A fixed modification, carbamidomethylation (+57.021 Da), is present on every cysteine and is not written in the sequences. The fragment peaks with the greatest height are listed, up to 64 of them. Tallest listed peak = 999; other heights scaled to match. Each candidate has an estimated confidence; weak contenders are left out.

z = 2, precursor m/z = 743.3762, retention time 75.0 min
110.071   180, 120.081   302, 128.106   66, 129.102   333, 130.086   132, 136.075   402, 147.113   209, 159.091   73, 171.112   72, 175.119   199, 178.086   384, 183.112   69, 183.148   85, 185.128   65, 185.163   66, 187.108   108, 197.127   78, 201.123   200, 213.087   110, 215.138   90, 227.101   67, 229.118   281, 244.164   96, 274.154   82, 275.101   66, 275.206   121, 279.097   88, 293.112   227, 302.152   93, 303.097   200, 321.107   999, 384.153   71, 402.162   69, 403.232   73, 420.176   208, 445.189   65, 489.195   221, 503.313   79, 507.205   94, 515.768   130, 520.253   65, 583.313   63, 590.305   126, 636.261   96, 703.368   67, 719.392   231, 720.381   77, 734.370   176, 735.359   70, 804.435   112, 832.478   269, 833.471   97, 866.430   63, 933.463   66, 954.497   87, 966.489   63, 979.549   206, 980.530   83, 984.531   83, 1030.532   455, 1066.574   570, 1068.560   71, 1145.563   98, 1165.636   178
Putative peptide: [Acetyl]-YDVSFITDEVKK
Probability: 85%
Could also be: something else, 15%
Modified residues: acetylation on the N-terminus; Chemical formula: C68H104N14O23; Explained intensity: 65%; Cleavages seen: 8 of 11; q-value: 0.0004; From protein: Microsomal triglyceride transfer protein large subunit (Mttp, O08601); Species: Mus musculus; Residues whose order the peaks leave open: Y1-D2, T7-D8, E9-V10
Ions assigned: imm(F) = 120.081, y1-H2O = 129.102, y1-NH3 = 130.086, imm(Y) = 136.075, y1 = 147.113, a1 = 178.086, int VS = 187.108, int IT-H2O = 197.127, int EV-CO = 201.123, int IT = 215.138, int EV = 229.118, y2 = 275.206, a2 = 293.112, b2-H2O = 303.097, b2 = 321.107, b3-H2O = 402.162, b3 = 420.176, int TDEV = 445.189, b4-H2O = 489.195, y4 = 503.313, b4 = 507.205, b5-H2O = 636.261, y6 = 719.392, precursor-H2O++ = 734.370, y7 = 832.478, y8 = 979.549, y9 = 1066.574, y10 = 1165.636

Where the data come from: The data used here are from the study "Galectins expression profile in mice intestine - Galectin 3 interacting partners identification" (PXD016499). Source species: Mus musculus. The sample: strain: C57BL/6; material: jejunum enterocytes. The protein sample was treated with trypsin for digestion. Note that fragmentation was by HCD.